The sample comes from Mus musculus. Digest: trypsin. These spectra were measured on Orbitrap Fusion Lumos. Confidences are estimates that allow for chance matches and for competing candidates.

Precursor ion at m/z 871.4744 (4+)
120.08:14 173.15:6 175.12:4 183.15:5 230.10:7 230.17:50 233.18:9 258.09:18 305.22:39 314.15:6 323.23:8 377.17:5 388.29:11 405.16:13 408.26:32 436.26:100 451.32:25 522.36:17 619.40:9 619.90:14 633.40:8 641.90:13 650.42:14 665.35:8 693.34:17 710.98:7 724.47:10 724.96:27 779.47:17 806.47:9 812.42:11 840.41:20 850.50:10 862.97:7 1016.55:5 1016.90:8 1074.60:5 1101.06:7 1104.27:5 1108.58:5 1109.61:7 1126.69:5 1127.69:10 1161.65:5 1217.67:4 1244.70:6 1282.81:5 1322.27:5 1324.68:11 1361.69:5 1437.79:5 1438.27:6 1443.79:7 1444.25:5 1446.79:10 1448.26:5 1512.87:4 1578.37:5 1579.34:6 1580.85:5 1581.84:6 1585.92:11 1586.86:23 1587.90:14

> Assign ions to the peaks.
120.08,imm(F)
305.22,whole tag
405.16,internal-PC[+57.0215]F
408.26,a1
436.26,b1
451.32,y1
522.36,y2
633.40,y3-NH3
641.90,y6²⁺
650.42,y3
665.35,a3
693.34,b3
779.47,y4
840.41,b4
850.50,y5
1016.55,y18³⁺
1101.06,b13²⁺
1282.81,y6
1322.27,y15²⁺

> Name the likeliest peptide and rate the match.
#1 [+304.2071]-MPC[+57.0215]FPIESK[+304.2071]EEEDK[+304.2071]AEQAK[+304.2071] (almost certain, 99%)

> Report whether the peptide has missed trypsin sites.
2 missed: after K9 and K14.

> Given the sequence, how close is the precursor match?
theoretical_mz=871.4718; error=+3.0 ppm.

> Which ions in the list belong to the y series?
y1, y2, y3, y4, y5, y6, y15 and y18.

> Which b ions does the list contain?
b1, b3, b4 and b13.